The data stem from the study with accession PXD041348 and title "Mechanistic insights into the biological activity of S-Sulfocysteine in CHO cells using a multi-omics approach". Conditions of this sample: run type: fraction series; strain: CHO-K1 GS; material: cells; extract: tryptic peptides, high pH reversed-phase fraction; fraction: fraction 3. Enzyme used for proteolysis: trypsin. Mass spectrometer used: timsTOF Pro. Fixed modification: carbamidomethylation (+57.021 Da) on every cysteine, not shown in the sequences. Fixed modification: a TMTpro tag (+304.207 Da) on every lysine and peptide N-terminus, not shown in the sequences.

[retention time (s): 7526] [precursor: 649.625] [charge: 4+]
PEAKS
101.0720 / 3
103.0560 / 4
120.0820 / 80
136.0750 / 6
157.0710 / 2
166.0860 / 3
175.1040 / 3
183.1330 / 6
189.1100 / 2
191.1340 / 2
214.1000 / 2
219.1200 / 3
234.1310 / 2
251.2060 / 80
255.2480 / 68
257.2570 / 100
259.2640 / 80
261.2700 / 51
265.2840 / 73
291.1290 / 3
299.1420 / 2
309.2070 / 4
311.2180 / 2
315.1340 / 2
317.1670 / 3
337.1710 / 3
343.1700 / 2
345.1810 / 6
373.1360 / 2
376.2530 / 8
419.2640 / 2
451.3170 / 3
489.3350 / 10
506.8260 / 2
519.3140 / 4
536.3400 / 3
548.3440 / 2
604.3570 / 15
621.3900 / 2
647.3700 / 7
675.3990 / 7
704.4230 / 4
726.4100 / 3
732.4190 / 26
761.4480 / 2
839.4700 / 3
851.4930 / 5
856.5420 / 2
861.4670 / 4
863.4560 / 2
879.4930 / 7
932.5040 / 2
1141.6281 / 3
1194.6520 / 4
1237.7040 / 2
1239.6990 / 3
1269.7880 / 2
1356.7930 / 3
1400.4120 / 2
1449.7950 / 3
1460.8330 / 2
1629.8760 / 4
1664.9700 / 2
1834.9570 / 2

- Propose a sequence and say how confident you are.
  ALDQFVNFSEQKEK, 0.90

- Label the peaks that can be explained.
  imm Q (101.0720); imm F (120.0820); b1 (376.2530); y1 (451.3170); b2 (489.3350); y3++ (506.8260); b3 (604.3570); a4 (704.4230); b4 (732.4190); a5 (851.4930); b5-H2O (861.4670); b5 (879.4930); y5 (1269.7880); y6 (1356.7930)

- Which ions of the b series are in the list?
  b1, b2, b3, b4 and b5.

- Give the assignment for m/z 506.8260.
  The peak at m/z 506.8260 is assigned to y3++, which represents the last 3 residues (KEK), charge 2+.

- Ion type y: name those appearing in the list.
  y1, y3, y5 and y6.